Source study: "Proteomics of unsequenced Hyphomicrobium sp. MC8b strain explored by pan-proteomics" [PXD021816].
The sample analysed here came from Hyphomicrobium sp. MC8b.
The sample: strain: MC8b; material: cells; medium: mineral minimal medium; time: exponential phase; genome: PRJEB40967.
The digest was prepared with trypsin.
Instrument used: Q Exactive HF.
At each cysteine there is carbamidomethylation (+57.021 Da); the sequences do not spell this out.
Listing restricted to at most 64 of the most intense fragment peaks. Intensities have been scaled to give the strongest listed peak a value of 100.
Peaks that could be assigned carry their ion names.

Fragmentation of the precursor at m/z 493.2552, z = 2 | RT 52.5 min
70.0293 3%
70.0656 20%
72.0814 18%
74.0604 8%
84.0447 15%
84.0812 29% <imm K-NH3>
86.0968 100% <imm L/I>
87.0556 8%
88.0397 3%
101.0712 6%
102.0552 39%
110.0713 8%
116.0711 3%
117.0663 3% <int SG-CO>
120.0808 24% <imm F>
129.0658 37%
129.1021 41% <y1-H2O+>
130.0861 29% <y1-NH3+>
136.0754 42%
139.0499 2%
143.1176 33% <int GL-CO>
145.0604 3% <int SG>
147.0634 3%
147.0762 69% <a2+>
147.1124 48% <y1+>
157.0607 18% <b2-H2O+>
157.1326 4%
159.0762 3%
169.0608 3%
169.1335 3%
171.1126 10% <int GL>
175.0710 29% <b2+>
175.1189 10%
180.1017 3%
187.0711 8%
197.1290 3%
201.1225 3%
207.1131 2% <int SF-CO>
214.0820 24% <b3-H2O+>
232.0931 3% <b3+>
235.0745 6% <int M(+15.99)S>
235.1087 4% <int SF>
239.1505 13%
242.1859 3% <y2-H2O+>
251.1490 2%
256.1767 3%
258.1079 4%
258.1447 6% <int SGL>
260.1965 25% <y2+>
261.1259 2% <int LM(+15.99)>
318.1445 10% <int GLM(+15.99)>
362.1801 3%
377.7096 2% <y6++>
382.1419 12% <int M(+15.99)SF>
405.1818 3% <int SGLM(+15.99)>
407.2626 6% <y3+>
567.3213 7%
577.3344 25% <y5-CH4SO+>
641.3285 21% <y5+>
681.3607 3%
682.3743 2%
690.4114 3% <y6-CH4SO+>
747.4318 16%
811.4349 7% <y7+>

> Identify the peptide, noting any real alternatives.
* SSGLM(+15.99)SFLK 99%